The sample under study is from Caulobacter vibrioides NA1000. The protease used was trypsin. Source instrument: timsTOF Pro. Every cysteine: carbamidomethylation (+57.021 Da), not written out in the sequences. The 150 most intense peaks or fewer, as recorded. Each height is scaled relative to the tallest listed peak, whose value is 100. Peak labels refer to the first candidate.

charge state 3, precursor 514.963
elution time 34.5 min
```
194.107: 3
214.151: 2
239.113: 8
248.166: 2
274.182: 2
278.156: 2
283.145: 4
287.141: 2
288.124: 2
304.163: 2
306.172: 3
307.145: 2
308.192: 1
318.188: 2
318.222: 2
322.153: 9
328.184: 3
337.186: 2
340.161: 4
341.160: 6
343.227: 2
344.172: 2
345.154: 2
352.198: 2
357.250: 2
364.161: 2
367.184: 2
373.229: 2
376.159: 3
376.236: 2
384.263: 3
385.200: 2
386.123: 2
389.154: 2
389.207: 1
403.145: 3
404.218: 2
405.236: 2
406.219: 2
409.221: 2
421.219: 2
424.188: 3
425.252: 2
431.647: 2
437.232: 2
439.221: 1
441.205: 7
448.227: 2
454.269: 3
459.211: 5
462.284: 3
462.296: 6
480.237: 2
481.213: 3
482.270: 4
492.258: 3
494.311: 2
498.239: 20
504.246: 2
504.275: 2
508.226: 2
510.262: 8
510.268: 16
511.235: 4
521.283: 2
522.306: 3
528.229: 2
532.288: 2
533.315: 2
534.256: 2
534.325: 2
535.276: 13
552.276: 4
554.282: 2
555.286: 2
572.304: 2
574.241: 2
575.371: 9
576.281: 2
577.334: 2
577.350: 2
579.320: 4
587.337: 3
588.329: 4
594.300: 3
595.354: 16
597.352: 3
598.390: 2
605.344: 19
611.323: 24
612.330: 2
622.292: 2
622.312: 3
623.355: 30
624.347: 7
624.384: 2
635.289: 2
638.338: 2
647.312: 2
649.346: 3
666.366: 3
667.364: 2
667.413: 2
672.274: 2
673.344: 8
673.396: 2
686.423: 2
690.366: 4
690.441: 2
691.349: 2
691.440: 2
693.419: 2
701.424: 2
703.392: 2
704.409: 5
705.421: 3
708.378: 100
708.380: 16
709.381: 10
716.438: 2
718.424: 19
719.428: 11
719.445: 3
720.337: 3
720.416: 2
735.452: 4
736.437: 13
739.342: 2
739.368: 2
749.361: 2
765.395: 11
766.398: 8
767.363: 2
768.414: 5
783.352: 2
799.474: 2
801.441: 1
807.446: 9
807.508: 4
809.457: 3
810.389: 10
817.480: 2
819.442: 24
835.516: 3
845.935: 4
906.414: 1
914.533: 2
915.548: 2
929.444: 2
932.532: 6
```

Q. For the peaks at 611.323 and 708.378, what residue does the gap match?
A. It works out to 97.055, which fits proline (P) (residue mass 97.053).

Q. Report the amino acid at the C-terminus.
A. Arginine, symbol R.

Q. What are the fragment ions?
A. 304.163 = y2 | 498.239 = y4 | 611.323 = y5 | 306.172 = y5(2+) | 708.378 = y6 | 807.446 = y7 | 239.113 = b2 | 340.161 = b3 | 510.268 = b5 | 623.355 = b6 | 736.437 = b7 | 835.516 = b8 | 424.188 = y3-NH3 | 480.237 = y4-H2O | 481.213 = y4-NH3 | 594.300 = y5-NH3 | 690.366 = y6-H2O | 691.349 = y6-NH3 | 322.153 = b3-H2O | 492.258 = b5-H2O | 605.344 = b6-H2O | 718.424 = b7-H2O | 817.480 = b8-H2O | 914.533 = b9-H2O | 482.270 = a5 | 595.354 = a6 | 807.508 = a8 | 352.198 = int(HTI) | 409.221 = int(HTIG) | 612.330 = y5 iso1 | 709.381 = y6 iso1 | 719.428 = b7-H2O iso1

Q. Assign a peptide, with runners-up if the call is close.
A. THTIGLIVPLGHER
Certainty: 99%

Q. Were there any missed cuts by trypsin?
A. No site was missed.

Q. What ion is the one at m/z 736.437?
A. m/z 736.437 represents b7, namely the first 7 residues (THTIGLI), charge 1+.

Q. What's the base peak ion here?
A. Peak m/z 708.378 -> y6: the last 6 residues (PLGHER), charge 1+.

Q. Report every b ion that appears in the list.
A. b2, b3, b5, b6, b7 and b8.